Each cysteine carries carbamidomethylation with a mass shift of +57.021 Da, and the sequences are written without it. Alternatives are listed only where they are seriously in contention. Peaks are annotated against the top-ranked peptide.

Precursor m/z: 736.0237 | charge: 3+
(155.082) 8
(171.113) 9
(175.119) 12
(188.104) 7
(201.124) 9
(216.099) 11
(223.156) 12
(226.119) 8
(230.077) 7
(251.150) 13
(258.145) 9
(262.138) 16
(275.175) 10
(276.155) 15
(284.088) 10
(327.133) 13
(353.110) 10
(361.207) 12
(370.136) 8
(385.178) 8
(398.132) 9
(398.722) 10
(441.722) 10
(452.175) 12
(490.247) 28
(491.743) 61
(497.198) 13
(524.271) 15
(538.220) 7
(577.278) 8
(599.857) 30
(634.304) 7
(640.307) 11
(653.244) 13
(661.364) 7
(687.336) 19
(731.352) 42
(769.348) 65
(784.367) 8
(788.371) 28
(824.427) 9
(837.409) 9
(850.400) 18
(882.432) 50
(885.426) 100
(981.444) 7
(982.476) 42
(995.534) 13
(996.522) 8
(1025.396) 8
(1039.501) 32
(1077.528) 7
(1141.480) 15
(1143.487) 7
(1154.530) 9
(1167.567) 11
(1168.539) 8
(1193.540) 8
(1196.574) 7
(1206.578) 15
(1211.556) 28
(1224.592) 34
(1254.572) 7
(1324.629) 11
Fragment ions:
175.119 → y1 +R
490.247 → y4 +PMS
577.278 → y5 +S
634.304 → y6 +G
731.352 → y7 +P
788.371 → y8 +G
885.426 → y9 +P
982.476 → y10 +P
491.743 → y10^2
1039.501 → y11 +G
1154.530 → y12 +D
1211.556 → y13 +G
1324.629 → y14 +L
251.150 → b2 +HI
640.307 → b6
769.348 → b7 +E
385.178 → b7^2
882.432 → b8 +L
441.722 → b8^2
1167.567 → b11 +LGD
1224.592 → b12 +G
1193.540 → y13-H2O
1206.578 → b12-H2O
850.400 → b18-NH3^2
223.156 → a2
155.082 → int(GP)
171.113 → int(LG)
188.104 → int(SQ-CO)
201.124 → int(IS)
216.099 → int(SQ)
230.077 → int(GDG)
327.133 → int(GDGP)
Top hit: HISSSQELLGDGPPGPGSPMSR
Chance of being right: 99%
PTMs: none
Elemental formula: C92H148N28O33S
Precursor error: +0.4 ppm
Share of listed intensity explained: 68%
Bonds covered: 15 of 21
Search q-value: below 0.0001
Protein: Caskin-1 (Caskin1, Q6P9K8)
Protein positions: 706-727
Organism: Mus musculus

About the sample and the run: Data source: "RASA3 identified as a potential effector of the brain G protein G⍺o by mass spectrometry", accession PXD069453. Derived from Mus musculus. Whole brain lysate pretreated with GDP or GTPγS; anti-Gαo or control IgG crosslinked-bead IP; short SDS-PAGE gel plug, in-gel trypsin digestion; nanoACQUITY UPLC C18, Q Exactive Plus DDA HCD. Sample conditions: material: whole brain lysate immunoprecipitate; treatment: anti-Gαo IP, GTPγS; dose: 100 µM nucleotide; extract: gel plug in-gel tryptic digest. The peptides result from digestion with trypsin. Acquisition was done on Q Exactive Plus.